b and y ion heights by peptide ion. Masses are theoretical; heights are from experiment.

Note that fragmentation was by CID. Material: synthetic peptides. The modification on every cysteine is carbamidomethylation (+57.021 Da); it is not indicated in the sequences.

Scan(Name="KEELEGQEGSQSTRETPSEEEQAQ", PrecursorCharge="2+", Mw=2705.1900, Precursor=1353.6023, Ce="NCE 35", Mz=np.array([387.1874,475.2147,500.2715,604.2573,629.3141,686.3356,702.3179,733.2999,746.3315,780.3685,810.3608,814.3941,820.3319,853.8768,882.3876,895.4136,917.3847,943.4367,946.9089,987.4560,1000.4582,1010.9382,1018.4324,1039.4489,1051.9773,1087.4902,1103.9702,1116.4985,1147.4750,1160.5122,1181.0199,1215.5488,1245.0492,1280.5677,1289.5548,1302.5808,1303.5760,1403.6285,1404.6238,1491.6558,1559.7296,1619.7144,1688.7722,1706.7463,1763.7678,1789.8198,1886.8727,1892.8104,1973.9047]), relInt=np.array([1,1,2,2,10,3,1,1,1,1,1,7,1,1,1,1,28,16,1,3,5,1,9,1,6,7,2,19,2,4,36,12,48,100,13,5,14,5,12,19,7,5,15,8,32,23,1,11,2]), ann=["b3","y4","b4","y5","b5","b6","b13++","y6","y13++","b14++","y14++","b7","y7","y15++","y16++","b16++","y8","b8","y17++","b18++","b9","y18++","y9","y19++","b19++","b10","y20++","b20++","y10","y21++","b21++","b11","b22++","b23++","y23++","b12","y11","b13","y12","y13","b14","y14","b15","y15","y16","b16","b17","y17","b18"])

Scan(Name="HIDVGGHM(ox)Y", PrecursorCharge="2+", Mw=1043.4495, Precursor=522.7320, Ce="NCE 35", Mz=np.array([182.0812,233.1264,251.1503,262.1021,290.1479,329.1166,340.1471,358.6774,366.1772,397.6605,432.1951,454.2025,465.2456,466.1755,522.2671,579.2885,580.2184,679.2868,716.3475,794.3138,863.3829,907.3978]), relInt=np.array([3,1,41,1,1,21,1,37,15,1,100,1,12,10,1,6,14,19,33,84,3,15]), ann=["y1","b4++","b2","y4++","b6++","y2","y6++","b7++","b3","y7++","b8++","y8++","b4","y3","b5","b6","y5","y6","b7","y7","b8","y8"])

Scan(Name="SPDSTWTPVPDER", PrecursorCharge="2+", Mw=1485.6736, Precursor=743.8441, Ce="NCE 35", Mz=np.array([300.1190,304.1616,387.1510,407.2087,419.1885,488.1987,500.2484,516.2413,550.7722,594.2882,615.3097,674.2780,700.3281,712.3624,775.3257,813.4101,872.3785,971.4469,999.4894,1068.4996,1100.5371,1183.5266,1187.5691,1302.5961,1312.5692,1399.6488]), relInt=np.array([6,26,3,1,1,5,1,49,1,1,3,14,3,100,15,63,1,25,34,1,8,16,5,2,2,1]), ann=["b3","y2","b4","y7++","y3","b5","y8++","y4","y9++","y10++","y5","b6","y12++","y6","b7","y7","b8","b9","y8","b10","y9","b11","y10","y11","b12","y12"])

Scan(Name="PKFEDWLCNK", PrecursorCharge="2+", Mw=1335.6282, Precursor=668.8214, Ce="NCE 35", Mz=np.array([226.1550,261.1557,373.2234,402.1898,418.1920,421.1864,458.7318,502.2660,534.2704,538.7471,556.2475,595.7686,617.2930,620.2950,720.3497,803.3723,835.3767,916.4564,964.4193,1076.4869,1111.4877,1190.5299,1239.5826]), relInt=np.array([18,5,9,1,1,17,1,11,13,5,1,2,64,32,78,11,23,25,27,12,100,9,2]), ann=["b2","y2","b3","b6++","y6++","y3","b7++","b4","y4","b8++","y8++","b9++","b5","y9++","y5","b6","y6","b7","y7","b8","y8","b9","y9"])

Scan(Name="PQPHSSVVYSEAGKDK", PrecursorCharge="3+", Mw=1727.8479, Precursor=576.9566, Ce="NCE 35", Mz=np.array([224.1317,226.1186,230.6188,262.1397,274.1348,317.6508,323.1714,324.1716,367.1850,367.6876,390.2347,416.7192,447.2562,449.2193,460.2303,498.2509,518.2933,547.2623,548.2877,591.8037,606.2882,635.3197,641.8068,647.3359,670.3175,703.8492,733.3628,734.3650,734.3679,752.3755,791.8784,816.4048,832.4312,897.4312,995.4945,996.4996,1082.5265,1095.5681,1182.6001,1269.6321]), relInt=np.array([1,10,1,1,1,1,1,1,1,1,1,2,1,2,2,2,1,1,1,1,1,1,2,1,1,1,1,4,4,100,2,1,1,2,1,1,1,1,1,1]), ann=["y4++","b2","b4++","y2","b5++","b6++","b3","y6++","b7++","y7++","y3","b8++","y4","y8++","b4","b9++","y5","b5","y10++","y11++","b11++","y12++","b12++","y6","b13++","y13++","b7","b14++","y7","y14++","b15++","y15++","b8","y8","b9","y9","b10","y10","y11","y12"])